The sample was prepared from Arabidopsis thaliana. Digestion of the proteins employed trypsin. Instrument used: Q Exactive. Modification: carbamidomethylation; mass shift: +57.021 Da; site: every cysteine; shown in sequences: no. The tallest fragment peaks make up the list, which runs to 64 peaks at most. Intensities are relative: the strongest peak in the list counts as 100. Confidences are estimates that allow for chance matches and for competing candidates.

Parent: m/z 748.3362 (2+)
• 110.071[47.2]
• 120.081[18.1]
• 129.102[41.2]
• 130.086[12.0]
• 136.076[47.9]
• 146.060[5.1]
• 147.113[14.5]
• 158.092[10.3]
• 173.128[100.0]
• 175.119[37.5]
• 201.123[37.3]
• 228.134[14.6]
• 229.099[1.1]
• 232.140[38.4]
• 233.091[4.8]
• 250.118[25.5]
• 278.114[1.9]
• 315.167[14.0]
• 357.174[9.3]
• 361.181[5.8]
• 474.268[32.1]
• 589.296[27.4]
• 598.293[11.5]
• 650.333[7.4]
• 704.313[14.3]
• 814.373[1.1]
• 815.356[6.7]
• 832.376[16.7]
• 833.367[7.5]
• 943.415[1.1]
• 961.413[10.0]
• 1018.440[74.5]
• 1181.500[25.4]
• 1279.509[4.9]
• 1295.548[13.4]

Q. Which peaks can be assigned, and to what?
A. [(175.119, "y1 +R"), (232.140, "y2 +G"), (361.181, "y3 +E"), (474.268, "y4 +L"), (589.296, "y5 +D"), (704.313, "y6 +D"), (832.376, "y7 +Q"), (961.413, "y8 +E"), (1018.440, "y9 +G"), (1181.500, "y10 +Y"), (1295.548, "y11 +N"), (201.123, "b2 +SL"), (315.167, "b3 +N"), (158.092, "y1-NH3"), (814.373, "y7-H2O"), (815.356, "y7-NH3"), (943.415, "y8-H2O"), (173.128, "a2"), (228.134, "internal LN"), (250.118, "internal NY-CO"), (278.114, "internal NY"), (136.076, "immonium Y")]

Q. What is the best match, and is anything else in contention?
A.
1) SLNYGEQDDLEGR, probability 99%

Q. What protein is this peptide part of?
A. At2g16660/T24I21.7 (At2g16660, Q9SLF1), residues 266 to 278 (shared; other genes: 1).